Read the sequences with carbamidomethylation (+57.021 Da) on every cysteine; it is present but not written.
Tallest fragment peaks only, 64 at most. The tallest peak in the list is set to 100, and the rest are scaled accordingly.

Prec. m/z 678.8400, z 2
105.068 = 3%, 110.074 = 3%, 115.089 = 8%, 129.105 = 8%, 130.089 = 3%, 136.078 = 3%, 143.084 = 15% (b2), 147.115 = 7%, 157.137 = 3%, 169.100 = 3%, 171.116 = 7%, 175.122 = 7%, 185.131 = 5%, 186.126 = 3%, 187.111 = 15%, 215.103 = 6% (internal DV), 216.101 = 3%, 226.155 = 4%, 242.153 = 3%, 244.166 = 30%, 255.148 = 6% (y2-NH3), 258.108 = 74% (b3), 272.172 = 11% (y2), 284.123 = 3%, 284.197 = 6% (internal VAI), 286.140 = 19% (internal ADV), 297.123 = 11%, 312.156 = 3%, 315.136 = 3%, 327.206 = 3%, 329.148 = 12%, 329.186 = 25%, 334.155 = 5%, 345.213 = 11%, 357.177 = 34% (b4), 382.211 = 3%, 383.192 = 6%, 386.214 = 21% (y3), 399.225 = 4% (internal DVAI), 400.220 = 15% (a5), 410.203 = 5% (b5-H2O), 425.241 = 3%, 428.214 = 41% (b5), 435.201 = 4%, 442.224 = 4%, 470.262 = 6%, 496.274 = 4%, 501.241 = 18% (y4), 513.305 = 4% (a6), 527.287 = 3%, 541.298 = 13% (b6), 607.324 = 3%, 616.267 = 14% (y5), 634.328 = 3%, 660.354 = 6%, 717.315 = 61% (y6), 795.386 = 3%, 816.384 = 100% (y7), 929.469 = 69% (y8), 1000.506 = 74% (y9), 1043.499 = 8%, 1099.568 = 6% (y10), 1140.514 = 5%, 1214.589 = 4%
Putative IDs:
1. AADVAIVTDDNPR (prob. 99%)
Mods: none
Chemical formula: C56H93N17O22
Precursor mass error: -2.0 ppm
Bond coverage: 10 of 12
Protein: UDP-N-acetylmuramoyl-L-alanyl-D-glutamate--2,6-diaminopimelate ligase (murE, A0A3G8M4P9)
Location: 391-403
Observed mass: 1355.665 Da
Order not shown by the fragments: P12-R13

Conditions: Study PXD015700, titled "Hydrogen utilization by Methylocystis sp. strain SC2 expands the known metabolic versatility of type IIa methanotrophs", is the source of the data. Sample species: Methylocystis hydrogenophila. The sample: strain: SC2; material: cells. Digestion protease: trypsin. Data acquired on Q Exactive.